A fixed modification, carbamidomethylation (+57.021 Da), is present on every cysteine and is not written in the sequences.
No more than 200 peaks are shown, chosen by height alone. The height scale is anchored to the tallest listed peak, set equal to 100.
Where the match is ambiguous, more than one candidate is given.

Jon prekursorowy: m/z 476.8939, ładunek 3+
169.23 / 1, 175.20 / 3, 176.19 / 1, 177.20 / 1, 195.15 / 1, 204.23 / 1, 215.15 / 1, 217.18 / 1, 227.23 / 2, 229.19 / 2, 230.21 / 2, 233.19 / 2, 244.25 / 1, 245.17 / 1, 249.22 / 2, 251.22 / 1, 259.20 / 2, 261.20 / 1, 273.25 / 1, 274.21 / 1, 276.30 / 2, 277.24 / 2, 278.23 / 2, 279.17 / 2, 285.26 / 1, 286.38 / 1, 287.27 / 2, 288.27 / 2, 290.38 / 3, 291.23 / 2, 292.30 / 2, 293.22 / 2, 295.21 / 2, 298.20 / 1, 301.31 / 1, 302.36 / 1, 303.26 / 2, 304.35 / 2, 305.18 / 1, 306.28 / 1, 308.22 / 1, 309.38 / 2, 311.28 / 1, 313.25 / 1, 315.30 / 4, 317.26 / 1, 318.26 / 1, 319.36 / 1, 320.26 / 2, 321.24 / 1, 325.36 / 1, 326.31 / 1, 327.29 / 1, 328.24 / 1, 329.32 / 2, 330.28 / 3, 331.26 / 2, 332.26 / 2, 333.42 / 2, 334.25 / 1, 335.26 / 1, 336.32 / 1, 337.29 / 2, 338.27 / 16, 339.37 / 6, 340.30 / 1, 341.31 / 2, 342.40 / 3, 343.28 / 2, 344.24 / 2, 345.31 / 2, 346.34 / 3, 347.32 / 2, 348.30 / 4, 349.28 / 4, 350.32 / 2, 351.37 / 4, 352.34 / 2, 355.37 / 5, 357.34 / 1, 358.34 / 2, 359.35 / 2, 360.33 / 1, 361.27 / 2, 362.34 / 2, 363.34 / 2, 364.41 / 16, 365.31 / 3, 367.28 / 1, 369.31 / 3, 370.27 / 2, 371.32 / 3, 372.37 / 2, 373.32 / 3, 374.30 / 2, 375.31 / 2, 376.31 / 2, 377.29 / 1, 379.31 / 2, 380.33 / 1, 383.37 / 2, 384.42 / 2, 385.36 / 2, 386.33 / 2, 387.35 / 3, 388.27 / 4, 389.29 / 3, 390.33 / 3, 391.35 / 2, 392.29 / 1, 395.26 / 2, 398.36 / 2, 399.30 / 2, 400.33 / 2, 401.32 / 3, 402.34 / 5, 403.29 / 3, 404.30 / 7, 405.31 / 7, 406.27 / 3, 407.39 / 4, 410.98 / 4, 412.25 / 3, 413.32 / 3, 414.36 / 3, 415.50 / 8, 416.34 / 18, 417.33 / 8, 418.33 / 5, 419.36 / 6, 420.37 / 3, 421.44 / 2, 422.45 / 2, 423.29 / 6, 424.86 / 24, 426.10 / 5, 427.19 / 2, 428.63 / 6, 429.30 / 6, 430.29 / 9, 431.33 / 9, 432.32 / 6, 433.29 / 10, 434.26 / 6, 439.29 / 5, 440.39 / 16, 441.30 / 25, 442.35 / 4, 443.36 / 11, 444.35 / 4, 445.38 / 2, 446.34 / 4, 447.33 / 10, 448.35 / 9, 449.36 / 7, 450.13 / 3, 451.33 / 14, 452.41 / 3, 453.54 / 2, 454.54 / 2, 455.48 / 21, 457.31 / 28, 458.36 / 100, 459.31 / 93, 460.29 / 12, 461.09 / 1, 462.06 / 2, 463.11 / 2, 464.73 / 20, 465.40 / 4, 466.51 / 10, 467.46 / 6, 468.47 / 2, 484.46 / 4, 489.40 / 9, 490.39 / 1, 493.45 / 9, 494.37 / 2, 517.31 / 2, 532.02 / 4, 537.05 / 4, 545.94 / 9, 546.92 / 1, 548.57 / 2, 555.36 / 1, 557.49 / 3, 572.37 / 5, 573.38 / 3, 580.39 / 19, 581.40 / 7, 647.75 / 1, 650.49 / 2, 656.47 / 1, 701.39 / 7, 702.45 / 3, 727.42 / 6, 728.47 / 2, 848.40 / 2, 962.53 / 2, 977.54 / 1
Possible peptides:
  KWQEEM(ox)ELYR with an M+1 precursor - 85%
Formula: C63H94N16O20S
Bonds covered: 8 of 9
Fragment assignments: 175.20 -> y1, 338.27 -> y2, 451.33 -> y3, 580.39 -> y4, 727.42 -> y5, 364.41 -> y5(2+), 493.45 -> y7(2+), 315.30 -> b2, 443.36 -> b3, 572.37 -> b4, 701.39 -> b5, 424.86 -> b6(2+), 489.40 -> b7(2+), 545.94 -> b8(2+), 433.29 -> y3-18, 444.35 -> b3+i, 452.41 -> y3+i, 581.40 -> y4+i, 702.45 -> b5+i, 728.47 -> y5+i

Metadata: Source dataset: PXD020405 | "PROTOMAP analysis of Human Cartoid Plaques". The sample was prepared from Homo sapiens. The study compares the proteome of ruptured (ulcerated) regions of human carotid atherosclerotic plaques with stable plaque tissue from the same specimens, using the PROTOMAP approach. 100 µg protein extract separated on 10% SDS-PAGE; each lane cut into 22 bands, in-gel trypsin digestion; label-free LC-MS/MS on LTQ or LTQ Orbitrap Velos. Conditions of this sample: material: carotid atherosclerotic plaque tissue; clinical group: carotid atherosclerosis; method: SDS-PAGE in-gel tryptic digest, label-free LC-MS/MS; fraction: gel band 19. Proteins were subjected to digestion with trypsin. Which fragmentation method? CID. Fragments were measured at unit resolution, so match them within 0.5 m/z.